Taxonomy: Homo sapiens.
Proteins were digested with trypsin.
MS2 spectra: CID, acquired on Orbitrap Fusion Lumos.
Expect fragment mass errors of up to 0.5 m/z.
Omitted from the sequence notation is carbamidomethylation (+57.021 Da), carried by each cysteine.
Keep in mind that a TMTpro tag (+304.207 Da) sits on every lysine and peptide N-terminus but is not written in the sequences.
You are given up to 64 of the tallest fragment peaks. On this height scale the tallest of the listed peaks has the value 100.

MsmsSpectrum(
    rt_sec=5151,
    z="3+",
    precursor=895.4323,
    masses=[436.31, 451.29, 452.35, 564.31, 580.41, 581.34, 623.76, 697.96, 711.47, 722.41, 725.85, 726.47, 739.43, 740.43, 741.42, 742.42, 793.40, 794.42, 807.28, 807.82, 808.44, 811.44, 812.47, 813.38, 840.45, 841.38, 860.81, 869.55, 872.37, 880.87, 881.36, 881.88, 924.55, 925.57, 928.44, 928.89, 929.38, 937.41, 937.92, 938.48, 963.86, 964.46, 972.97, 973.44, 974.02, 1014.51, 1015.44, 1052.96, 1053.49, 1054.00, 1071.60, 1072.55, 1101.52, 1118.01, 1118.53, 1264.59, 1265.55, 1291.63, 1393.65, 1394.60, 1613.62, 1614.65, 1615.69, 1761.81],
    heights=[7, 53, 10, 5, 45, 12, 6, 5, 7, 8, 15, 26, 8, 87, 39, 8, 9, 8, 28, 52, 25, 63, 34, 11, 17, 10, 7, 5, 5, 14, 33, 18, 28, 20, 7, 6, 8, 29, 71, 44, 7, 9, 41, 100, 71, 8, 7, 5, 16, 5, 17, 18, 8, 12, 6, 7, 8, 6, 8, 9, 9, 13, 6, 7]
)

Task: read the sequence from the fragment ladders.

Taking the precursor at m/z 895.4323 with its charge of 3+, we get a neutral mass of 2683.275 Da.

y ladder (C-terminus first), start = water + proton (19.018):
y1 451.29: +432.27 = K(+304.21)
y2 580.41: +129.12 = E
y3 740.43: +160.02 = C(+57.02)
y4 811.44: +71.01 = A
y5 924.55: +113.11 = L/I
y6 1071.60: +147.05 = F
y8 1291.63: +220.03 = perhaps G + Y (order unknown)
Difference between MH+ and the last y ion: 1392.65 = a gap, not read here

Take a proton (1.007) as the start and read the b series from the N-terminus:
b1 436.31: +435.30 = M with the terminal +304.21
b2 564.31: +128.00 = Q
b3 711.47: +147.16 = F
b4 840.45: +128.98 = E
b6 1014.51: +174.06 = tentatively S + S
b7 1101.52: +87.01 = S
b8 1264.59: +163.07 = Y
b9 1393.65: +129.06 = E
b11 1613.62: +219.97 = perhaps G + Y (order unknown)

Together the steps give MQFE[174.06]SYE[219.97]FLACEK, with each open stretch written as its mass. Leu and Ile weigh the same, so both are written L.

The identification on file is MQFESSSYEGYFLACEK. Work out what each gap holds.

The gap of 174.06 is SS, calculated 174.064.
The gap of 219.97 is GY, calculated 220.085.
The whole peptide comes to 2683.280 Da, against 2683.275 measured.

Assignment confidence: high
Labelled peaks: 973.44: b14++, 740.43: y3, 937.92: b13++, 811.44: y4, 451.29: y1, 807.82: b11++, 580.41: y2, 741.42: y3 13C, 812.47: y4 13C, 881.36: b12++, 924.55: y5, 925.57: y5 13C, 840.45: b4, 1071.60: y6, 725.85: b10++, 581.34: y2 13C, 841.38: b4 13C, 452.35: y1 13C, 793.40: y4-H2O, 1613.62: b11, 1393.65: b9, 722.41: y3-H2O, 1101.52: b7, 1014.51: b6, 928.44: b13-H2O++, 1264.59: b8, 711.47: b3, 436.31: b1, 1291.63: y8, 623.76: b8-H2O++, 1052.96: b15++, 564.31: b2